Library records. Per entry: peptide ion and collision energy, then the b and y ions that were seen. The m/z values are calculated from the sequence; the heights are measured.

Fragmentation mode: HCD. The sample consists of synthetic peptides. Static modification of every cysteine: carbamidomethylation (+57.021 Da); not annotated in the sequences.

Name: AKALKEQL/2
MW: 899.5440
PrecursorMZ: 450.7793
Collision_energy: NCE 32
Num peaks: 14
132.102 19 y1
200.139 38 b2
260.160 7 y2
271.176 14 b3
384.261 8 b4
389.203 6 y3
415.261 22 y7^2
512.355 2 b5
517.298 43 y4
630.382 28 y5
641.398 5 b6
701.419 100 y6
769.457 5 b7
829.514 3 y7

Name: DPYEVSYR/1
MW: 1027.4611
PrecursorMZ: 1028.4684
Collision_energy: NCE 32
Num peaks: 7
175.119 5 y1
376.150 2 b3
505.193 6 b4
524.283 6 y4
604.261 3 b5
816.389 1 y6
913.441 100 y7

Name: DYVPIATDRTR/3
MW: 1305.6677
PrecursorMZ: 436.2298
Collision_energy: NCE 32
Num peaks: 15
175.119 9 y1
216.638 4 y3^2
276.167 2 y2
279.098 25 b2
360.193 8 y6^2
416.735 11 y7^2
432.268 6 y3
465.262 100 y8^2
514.796 20 y9^2
547.295 2 y4
588.303 1 b5
648.342 2 y5
659.340 3 b6
719.379 5 y6
832.464 2 y7

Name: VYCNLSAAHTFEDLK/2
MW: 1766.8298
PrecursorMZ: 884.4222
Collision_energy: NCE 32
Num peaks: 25
147.113 35 y1
260.197 55 y2
263.139 34 b2
375.224 9 y3
423.170 32 b3
504.266 10 y4
537.213 12 b4
559.777 7 y10^2
616.320 8 y11^2
650.297 10 b5
651.335 34 y5
673.341 6 y12^2
752.383 42 y6
753.356 43 y13^2
834.888 27 y14^2
889.441 40 y7
960.479 42 y8
1016.462 9 b9
1031.516 35 y9
1118.548 100 y10
1231.632 27 y11
1345.675 31 y12
1505.705 31 y13
1508.647 24 b13
1621.732 6 b14

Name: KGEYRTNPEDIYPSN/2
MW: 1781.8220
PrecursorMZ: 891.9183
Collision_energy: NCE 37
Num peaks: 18
133.061 8 y1
220.093 40 y2
315.166 3 b3
317.146 100 y3
425.214 2 b7^2
473.741 2 b8^2
480.209 17 y4
538.262 7 b9^2
595.775 78 b10^2
634.331 5 b5
652.318 11 b11^2
733.849 3 b12^2
735.378 2 b6
849.421 17 b7
1075.517 9 b9
1190.544 94 b10
1303.628 13 b11
1466.691 19 b12